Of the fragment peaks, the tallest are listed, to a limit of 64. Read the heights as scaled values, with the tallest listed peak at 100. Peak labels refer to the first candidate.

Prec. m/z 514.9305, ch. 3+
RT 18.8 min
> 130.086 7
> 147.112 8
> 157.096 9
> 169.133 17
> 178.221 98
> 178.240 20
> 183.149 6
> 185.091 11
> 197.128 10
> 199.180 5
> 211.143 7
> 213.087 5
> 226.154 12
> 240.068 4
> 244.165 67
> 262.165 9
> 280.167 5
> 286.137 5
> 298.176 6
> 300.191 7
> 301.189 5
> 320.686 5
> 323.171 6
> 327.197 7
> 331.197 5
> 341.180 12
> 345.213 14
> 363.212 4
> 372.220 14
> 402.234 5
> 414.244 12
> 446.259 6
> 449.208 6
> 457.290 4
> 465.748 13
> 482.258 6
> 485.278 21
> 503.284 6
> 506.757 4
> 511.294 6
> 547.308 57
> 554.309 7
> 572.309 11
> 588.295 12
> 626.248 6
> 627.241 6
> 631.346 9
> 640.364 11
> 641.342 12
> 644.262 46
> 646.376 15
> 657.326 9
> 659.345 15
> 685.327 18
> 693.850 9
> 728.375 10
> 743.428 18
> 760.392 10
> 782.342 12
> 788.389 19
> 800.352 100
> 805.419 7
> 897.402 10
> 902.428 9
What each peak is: {"y1-NH3": 130.086, "y1": 147.112, "b2": 157.096, "internal-PV-CO": 169.133, "internal-DP-CO": 185.091, "internal-PV": 197.128, "internal-DP": 213.087, "y2-H2O": 226.154, "y2": 244.165, "internal-PVT-H2O": 280.167, "internal-PVT": 298.176, "y3": 345.213, "y7-H2O++": 363.212, "y7++": 372.220, "y4": 446.259, "b8++": 449.208, "y5": 547.308, "y6": 646.376, "a6": 657.326, "b6": 685.327, "y12++": 693.850, "y7": 743.428, "b7-H2O": 782.342, "b7": 800.352, "b8": 897.402}
Proposed sequence: GVQRDEDPVTTTPK, confident, 99%
Modified residues: none
Precursor error: +0.7 ppm
Explained intensity: 49%
Cleavages seen: 9 of 13
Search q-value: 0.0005
Residues whose order the peaks leave open: G1-V2, Q3-E6

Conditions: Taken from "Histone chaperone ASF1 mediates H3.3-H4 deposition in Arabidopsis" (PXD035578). In terms of species, the sample is from Arabidopsis thaliana. Digest: trypsin. Method used for fragmentation: HCD.